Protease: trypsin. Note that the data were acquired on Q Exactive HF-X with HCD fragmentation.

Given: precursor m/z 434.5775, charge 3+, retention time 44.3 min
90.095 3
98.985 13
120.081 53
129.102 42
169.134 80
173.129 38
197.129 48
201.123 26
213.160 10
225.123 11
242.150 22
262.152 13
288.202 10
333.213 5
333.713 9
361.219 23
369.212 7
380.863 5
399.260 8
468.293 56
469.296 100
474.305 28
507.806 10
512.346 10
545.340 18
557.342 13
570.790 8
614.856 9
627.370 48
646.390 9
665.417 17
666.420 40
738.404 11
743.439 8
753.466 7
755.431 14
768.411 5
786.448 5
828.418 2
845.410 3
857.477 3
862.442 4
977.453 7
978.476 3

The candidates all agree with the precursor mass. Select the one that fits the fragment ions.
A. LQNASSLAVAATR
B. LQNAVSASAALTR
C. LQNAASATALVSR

C, i.e. LQNAASATALVSR. Matched ions (b and y): 1 for A, 1 for B and 7 for C.

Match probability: 0.99
Matched peaks: y2 = 262.152, y3 = 361.219, y4 = 474.305, y5 = 545.340, y6 = 646.390, b2 = 242.150, b9 = 828.418, y8-H2O = 786.448, y9-H2O = 857.477, b2-NH3 = 225.123